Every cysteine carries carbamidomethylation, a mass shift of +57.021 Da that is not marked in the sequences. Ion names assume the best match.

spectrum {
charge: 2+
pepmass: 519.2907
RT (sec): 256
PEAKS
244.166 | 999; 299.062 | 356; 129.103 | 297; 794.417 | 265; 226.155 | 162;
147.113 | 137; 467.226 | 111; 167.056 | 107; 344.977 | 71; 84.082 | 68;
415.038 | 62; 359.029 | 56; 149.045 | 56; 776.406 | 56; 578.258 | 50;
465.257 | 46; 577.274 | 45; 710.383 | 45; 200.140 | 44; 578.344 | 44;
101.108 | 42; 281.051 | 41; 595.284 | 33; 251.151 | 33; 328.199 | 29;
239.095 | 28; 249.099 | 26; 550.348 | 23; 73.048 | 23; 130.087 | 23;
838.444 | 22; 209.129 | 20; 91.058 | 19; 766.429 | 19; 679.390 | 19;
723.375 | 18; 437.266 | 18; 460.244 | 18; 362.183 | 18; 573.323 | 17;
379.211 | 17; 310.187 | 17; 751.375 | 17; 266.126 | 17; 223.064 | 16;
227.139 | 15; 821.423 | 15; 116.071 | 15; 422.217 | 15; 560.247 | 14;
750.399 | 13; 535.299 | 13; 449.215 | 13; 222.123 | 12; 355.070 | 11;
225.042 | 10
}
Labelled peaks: y1 at 147.113, y2 at 244.166, y4 at 460.244, y5 at 573.323, y6 at 710.383, y7 at 838.444, b2 at 200.140, b3 at 328.199, b4 at 465.257, b5 at 578.344, b6 at 679.390, b7 at 794.417, y1-H2O at 129.103, y1-NH3 at 130.087, y2-H2O at 226.155, y2-NH3 at 227.139, y7-NH3 at 821.423, b3-H2O at 310.187, b7-H2O at 776.406, a5 at 550.348, int HL at 251.151, int QH at 266.126, int QHL at 379.211, int HLTD at 467.226, imm K-NH3 at 84.082, imm K at 101.108
Top candidate: AKQHLTDPK, 0.99
Monoisotopic mass: 1036.5665 Da
Mass error: +0.3 ppm
Explained intensity: 68%
Bond coverage: 7 of 8
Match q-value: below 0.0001
From protein: Catalase (katA, Q0RKZ4)
Location: 489-497
Residues whose order the peaks leave open: A1-K2

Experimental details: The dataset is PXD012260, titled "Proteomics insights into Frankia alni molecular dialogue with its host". Biological source: Frankia alni ACN14a. The sample: strain: ACN14a. Digest: trypsin. Acquisition was done on Q Exactive.